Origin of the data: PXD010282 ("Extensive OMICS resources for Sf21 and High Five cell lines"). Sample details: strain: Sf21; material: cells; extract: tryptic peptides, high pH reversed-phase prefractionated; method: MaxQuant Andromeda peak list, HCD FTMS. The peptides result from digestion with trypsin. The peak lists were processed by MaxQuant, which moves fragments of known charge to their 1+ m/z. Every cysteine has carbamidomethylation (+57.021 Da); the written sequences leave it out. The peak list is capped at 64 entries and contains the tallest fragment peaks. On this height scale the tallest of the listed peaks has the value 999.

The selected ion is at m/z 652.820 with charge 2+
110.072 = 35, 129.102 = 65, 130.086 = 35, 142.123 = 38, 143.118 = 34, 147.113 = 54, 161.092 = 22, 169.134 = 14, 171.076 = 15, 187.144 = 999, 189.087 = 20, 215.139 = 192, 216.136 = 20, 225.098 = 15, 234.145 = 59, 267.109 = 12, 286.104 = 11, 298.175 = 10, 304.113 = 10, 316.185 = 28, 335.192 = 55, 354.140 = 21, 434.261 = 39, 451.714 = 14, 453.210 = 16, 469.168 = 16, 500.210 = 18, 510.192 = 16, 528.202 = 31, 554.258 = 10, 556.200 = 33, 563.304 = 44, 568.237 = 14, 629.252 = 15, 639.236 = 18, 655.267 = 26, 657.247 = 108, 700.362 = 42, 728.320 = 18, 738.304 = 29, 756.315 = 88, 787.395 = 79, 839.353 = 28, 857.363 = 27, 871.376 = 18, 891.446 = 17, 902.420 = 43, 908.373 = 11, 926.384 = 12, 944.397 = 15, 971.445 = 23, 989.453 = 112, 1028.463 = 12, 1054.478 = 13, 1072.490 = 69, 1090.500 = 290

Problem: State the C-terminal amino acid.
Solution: That is lysine (K).

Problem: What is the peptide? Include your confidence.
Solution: TITSDSHEVTSK
Assignment confidence: confident, 99%

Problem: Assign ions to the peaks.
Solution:
a2: 187.144
y10: 1090.500
b2: 215.139
y9: 989.453
y7: 787.395
y10-H2O: 1072.490
y1-H2O: 129.102
y2: 234.145
y3: 335.192
y1: 147.113
y5: 563.304
y8: 902.420
y6: 700.362
y4: 434.261
H immonium: 110.072
y1-NH3: 130.086
b3: 316.185
y9-H2O: 971.445
internal TS-CO: 161.092
internal SHE: 354.140
internal TS: 189.087
y2-H2O: 216.136
b8: 871.376
internal DSHE: 469.168
internal SHEV: 453.210
internal TS-H2O: 171.076
internal SH: 225.098
y8++: 451.714
internal HE: 267.109
internal TSD-H2O: 286.104
internal TSD: 304.113
b3-H2O: 298.175

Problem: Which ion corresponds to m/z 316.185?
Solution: m/z 316.185, ion b3, the first 3 residues (TIT), charge 1+.

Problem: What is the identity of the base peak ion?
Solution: Identity of m/z 187.144: a2 - the first 2 residues (TI), charge 1+, minus CO.

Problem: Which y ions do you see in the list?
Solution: y1, y2, y3, y4, y5, y6, y7, y8, y9 and y10.

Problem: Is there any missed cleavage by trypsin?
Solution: No site was missed.